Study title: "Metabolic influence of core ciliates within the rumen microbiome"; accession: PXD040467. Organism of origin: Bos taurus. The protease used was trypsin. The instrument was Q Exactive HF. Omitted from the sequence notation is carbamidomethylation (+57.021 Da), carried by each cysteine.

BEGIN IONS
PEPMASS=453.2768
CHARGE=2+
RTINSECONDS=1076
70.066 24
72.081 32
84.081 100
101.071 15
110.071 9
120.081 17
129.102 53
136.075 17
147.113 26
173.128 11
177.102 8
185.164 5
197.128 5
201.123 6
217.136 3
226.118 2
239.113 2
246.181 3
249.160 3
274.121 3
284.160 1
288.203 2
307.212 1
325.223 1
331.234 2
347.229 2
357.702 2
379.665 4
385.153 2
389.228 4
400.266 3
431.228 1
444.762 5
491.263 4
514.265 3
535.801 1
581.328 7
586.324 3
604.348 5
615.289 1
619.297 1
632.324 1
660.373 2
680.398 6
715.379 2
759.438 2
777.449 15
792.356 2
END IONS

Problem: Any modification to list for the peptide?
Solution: No, none.

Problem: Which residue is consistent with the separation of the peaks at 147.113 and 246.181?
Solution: It works out to 99.068, which fits valine (V) (residue mass 99.068).

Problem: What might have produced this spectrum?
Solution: KPVSFTVK [99%]

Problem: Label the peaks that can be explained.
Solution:
Imm-P: 70.066
Imm-V: 72.081
Imm-K-NH3: 84.081
Imm-F: 120.081
y1-H2O: 129.102
y1: 147.113
y2: 246.181
int(PVS): 284.160
b3-H2O: 307.212
b3: 325.223
y3: 347.229
y7²⁺: 389.228
int(PVSF): 431.228
precursor-NH3²⁺: 444.762
y5: 581.328
b6: 660.373
y6: 680.398
b7: 759.438
y7: 777.449

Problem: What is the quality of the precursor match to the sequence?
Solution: From the calculated m/z, 453.2764, an error of +0.9 ppm follows.

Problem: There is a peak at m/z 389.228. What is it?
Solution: m/z 389.228 is labelled y7²⁺, which refers to the last 7 residues (PVSFTVK), charge 2+.

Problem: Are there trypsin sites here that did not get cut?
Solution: None present.

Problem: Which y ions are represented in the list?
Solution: y1, y2, y3, y5, y6 and y7.